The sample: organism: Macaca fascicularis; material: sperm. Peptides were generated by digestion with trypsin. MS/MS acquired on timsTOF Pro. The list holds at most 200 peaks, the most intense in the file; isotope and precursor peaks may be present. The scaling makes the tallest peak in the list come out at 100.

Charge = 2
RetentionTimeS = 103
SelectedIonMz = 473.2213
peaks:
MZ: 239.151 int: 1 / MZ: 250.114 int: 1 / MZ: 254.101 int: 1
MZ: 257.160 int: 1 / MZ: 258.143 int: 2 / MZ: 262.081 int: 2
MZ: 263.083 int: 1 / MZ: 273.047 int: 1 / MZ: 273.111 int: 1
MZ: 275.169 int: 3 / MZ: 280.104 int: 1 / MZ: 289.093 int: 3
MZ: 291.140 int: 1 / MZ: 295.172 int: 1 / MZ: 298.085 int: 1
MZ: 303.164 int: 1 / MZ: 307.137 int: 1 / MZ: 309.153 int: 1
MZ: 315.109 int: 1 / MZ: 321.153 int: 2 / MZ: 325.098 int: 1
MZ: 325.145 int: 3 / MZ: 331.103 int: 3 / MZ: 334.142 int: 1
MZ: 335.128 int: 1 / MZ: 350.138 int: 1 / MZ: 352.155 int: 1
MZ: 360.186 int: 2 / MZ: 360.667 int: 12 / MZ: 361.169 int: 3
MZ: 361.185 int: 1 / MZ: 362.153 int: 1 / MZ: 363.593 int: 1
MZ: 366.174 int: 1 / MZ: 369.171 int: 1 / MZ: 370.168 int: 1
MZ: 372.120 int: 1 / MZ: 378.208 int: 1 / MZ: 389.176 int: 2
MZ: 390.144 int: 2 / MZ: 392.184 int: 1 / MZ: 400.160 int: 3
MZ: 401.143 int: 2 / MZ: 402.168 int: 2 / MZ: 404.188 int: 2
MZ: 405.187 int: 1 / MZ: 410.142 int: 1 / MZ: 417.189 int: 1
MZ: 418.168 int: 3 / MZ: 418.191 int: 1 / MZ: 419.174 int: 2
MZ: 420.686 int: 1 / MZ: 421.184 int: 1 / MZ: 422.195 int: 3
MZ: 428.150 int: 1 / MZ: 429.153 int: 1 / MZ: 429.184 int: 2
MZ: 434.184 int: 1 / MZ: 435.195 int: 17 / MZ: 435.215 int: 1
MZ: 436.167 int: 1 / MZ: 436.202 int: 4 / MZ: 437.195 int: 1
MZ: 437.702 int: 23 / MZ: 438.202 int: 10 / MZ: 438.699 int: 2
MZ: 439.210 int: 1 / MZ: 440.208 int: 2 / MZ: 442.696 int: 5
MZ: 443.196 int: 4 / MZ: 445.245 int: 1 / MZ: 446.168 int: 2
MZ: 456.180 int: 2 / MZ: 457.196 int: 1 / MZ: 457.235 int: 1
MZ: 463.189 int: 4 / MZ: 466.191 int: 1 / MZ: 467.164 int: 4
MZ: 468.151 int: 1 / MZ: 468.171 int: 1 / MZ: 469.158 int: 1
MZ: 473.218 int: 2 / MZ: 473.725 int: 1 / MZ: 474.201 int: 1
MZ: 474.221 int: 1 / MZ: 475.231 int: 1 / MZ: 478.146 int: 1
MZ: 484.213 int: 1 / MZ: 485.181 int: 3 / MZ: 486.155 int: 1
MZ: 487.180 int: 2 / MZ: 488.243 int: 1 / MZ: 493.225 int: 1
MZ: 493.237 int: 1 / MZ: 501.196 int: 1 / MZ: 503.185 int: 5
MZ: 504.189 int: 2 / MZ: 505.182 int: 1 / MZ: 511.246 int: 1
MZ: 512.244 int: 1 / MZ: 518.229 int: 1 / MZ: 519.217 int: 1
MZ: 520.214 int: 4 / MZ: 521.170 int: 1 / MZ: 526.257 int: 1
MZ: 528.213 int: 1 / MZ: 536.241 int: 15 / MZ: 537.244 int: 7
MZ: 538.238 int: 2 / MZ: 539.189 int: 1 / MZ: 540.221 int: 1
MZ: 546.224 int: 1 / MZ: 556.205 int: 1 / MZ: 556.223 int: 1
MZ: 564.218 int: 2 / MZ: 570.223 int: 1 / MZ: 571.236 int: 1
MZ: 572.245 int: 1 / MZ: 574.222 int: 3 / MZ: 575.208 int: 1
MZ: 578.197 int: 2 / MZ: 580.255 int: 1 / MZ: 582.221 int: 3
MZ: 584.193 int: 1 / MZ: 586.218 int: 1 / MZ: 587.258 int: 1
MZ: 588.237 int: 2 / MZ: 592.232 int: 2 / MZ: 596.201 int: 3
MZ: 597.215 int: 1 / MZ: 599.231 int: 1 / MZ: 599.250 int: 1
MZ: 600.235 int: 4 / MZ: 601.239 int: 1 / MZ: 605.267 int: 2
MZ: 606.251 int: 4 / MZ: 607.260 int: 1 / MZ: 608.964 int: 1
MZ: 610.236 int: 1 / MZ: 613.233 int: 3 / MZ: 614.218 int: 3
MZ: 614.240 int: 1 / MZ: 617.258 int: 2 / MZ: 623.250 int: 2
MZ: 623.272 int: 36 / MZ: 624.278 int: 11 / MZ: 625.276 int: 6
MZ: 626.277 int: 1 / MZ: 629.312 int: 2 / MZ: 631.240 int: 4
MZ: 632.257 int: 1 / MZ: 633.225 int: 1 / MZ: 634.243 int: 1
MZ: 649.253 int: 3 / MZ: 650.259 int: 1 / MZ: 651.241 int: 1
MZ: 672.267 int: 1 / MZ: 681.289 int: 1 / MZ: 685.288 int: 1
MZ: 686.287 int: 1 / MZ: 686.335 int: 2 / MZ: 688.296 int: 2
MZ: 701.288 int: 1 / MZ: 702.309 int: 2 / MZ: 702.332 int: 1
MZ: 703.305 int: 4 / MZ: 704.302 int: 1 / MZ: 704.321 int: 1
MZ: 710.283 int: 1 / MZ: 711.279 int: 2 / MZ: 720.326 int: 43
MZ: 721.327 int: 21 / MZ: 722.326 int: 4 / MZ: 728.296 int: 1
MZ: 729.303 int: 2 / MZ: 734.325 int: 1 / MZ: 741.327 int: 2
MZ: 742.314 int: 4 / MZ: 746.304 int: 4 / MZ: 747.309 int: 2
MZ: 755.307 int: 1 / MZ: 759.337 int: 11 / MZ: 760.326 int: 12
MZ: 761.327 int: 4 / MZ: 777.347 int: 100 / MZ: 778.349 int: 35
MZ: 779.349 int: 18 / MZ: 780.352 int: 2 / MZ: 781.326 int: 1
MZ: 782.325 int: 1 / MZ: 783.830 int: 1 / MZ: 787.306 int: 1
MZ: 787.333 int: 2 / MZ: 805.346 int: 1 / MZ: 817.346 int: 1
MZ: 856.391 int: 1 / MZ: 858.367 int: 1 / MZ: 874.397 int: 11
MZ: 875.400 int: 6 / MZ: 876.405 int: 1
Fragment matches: y2 at 275.169, y3 at 435.195, y4 at 536.241, y5 at 623.272, y6 at 720.326, y6²⁺ at 360.667, y7 at 777.347, y7²⁺ at 389.176, y8 at 874.397, y8²⁺ at 437.702, b6 at 511.246, y2-H2O at 257.160, y2-NH3 at 258.143, y3-H2O at 417.189, y3-NH3 at 418.168, y4-H2O at 518.229, y4-NH3 at 519.217, y5-H2O at 605.267, y5-NH3 at 606.251, y6-H2O at 702.309, y6-NH3 at 703.305, y6-NH3²⁺ at 352.155, y7-H2O at 759.337, y7-NH3 at 760.326, y8-H2O at 856.391, y8-NH3²⁺ at 429.184, b5-H2O at 392.184, b6-H2O at 493.237, b8-H2O at 781.326, precursor²⁺ at 473.218, int(TC[Carbamidomethyl]) at 262.081, int(C[Carbamidomethyl]Q) at 289.093, int(PGPST) at 440.208, int(PSTC[Carbamidomethyl]) at 446.168, int(PSTC[Carbamidomethyl]Q) at 574.222, int(PGPSTC[Carbamidomethyl]) at 600.235, y6²⁺ isotope at 361.169, y3 isotope at 436.202, y8²⁺ isotope at 438.202, y4 isotope at 537.244, int(PGPSTC[Carbamidomethyl]) isotope at 601.239, y5 isotope at 624.278, y5 2nd isotope at 625.276, y5 3rd isotope at 626.277, y6-NH3 isotope at 704.302, y6 isotope at 721.327, y6 2nd isotope at 722.326, y7-NH3 isotope at 761.327, y7 isotope at 778.349, y7 2nd isotope at 779.349, y7 3rd isotope at 780.352, b8-H2O isotope at 782.325, y8 isotope at 875.400, y8 2nd isotope at 876.405
Top hit: APGPSTC[Carbamidomethyl]QK (confident)
Modified residues: carbamidomethylation on C7 | Elemental formula: C38H64N12O14S | Calculated mass: 944.4386 Da | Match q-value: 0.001